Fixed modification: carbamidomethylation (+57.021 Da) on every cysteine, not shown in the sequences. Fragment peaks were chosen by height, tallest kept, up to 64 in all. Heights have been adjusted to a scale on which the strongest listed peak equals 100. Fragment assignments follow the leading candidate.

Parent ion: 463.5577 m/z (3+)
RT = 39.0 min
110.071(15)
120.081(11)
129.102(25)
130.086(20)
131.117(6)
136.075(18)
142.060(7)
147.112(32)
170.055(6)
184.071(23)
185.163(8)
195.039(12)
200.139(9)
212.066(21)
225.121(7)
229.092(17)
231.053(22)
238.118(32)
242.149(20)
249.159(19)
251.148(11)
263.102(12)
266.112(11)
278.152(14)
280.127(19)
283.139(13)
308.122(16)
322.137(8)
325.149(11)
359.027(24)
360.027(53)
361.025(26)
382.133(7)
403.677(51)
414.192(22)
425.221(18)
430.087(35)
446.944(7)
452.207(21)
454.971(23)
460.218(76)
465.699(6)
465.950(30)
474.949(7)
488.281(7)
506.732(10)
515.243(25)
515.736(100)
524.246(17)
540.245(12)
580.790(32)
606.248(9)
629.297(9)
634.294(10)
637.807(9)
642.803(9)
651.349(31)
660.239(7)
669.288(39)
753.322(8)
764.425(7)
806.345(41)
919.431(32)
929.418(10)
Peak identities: 147.112 -> y1 +K | 278.152 -> y2 +M | 425.221 -> y3 +F | 540.245 -> y4 +D | 669.288 -> y5 +E | 806.345 -> y6 +H | 403.677 -> y6++ | 919.431 -> y7 +I | 460.218 -> y7++ | 524.246 -> y8++ +Q | 580.790 -> y9++ +L | 637.807 -> y10++ +N | 229.092 -> b2 +NN | 129.102 -> y1-H2O | 130.086 -> y1-NH3 | 515.243 -> y8-H2O++ | 515.736 -> y8-NH3++ | 629.297 -> y10-NH3++ | 212.066 -> b2-NH3 | 325.149 -> b3-NH3 | 242.149 -> internal LQ | 251.148 -> internal IH | 263.102 -> internal DF | 382.133 -> internal HED | 110.071 -> Imm-H | 120.081 -> Imm-F
Peptide: NNLQIHEDFMK
Estimated probability: 99%
Could also be: none
Molecular formula: C60H93N17O19S
Calculated monoisotopic mass: 1387.6554 Da
Share of listed intensity explained: 53%
Observed mass: 1387.651 Da
Order not shown by the fragments: none

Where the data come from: The sample comes from Homo sapiens. Digestion protease: trypsin. Precursor fragmentation: HCD.